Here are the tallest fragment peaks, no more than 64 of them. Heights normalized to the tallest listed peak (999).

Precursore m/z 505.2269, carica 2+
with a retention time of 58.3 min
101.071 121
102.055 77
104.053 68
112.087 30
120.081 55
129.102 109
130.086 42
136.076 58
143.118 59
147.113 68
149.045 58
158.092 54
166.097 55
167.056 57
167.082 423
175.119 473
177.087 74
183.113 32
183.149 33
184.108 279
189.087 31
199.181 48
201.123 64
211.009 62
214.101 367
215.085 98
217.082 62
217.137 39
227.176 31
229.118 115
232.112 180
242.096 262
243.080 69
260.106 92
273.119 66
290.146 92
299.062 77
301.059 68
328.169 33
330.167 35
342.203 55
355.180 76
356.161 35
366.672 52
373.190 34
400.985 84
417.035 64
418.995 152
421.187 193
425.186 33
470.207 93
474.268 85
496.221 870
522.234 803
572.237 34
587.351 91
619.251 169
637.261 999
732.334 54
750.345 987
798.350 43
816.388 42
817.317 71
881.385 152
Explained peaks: 101.071 = a1; 104.053 = immonium M; 112.087 = immonium R-NH3; 158.092 = y1-NH3; 175.119 = y1; 189.087 = DT-CO internal; 201.123 = LD-CO internal; 217.082 = DT internal; 229.118 = LD internal; 232.112 = a2; 242.096 = b2-H2O; 243.080 = b2-NH3; 260.106 = b2; 273.119 = y2-NH3; 290.146 = y2; 330.167 = LDT internal; 355.180 = b3-H2O; 356.161 = b3-NH3; 366.672 = y6-H2O²⁺; 373.190 = b3; 421.187 = y3; 470.207 = b4-H2O; 496.221 = p-H2O²⁺; 522.234 = y4; 572.237 = b5-NH3; 619.251 = y5-H2O; 637.261 = y5; 732.334 = y6-H2O; 750.345 = y6; 817.317 = b7-H2O; 881.385 = y7
First choice: QMLDTMDR
ID confidence: 50%
Lower-ranked matches: QMIDTMDR, 50%
Mass alone cannot separate the I and L versions.
Precursor neutral mass: 1008.439 Da

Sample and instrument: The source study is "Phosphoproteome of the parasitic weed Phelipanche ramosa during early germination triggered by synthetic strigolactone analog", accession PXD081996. Sample conditions: organism: Phelipanche ramosa; material: seeds. Digestion was done with trypsin. The instrument in this experiment was Orbitrap Exploris 240; ions were fragmented by HCD.